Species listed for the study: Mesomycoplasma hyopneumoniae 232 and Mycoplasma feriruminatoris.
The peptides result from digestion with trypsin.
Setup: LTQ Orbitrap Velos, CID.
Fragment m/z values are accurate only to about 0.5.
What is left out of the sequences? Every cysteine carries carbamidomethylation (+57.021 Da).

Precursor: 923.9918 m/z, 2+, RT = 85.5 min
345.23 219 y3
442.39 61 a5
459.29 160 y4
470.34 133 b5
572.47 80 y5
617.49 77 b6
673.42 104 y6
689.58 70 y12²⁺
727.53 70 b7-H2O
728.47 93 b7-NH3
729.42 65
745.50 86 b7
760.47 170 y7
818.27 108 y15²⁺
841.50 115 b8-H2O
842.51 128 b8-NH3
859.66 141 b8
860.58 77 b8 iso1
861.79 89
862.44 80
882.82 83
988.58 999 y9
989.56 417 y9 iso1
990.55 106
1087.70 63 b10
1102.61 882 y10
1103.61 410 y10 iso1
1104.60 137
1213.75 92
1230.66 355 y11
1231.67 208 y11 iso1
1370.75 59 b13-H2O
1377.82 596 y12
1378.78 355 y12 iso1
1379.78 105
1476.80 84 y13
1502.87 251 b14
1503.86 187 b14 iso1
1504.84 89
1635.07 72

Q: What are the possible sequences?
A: VISAVFQNPMSTLNPTK
Probability: 0.99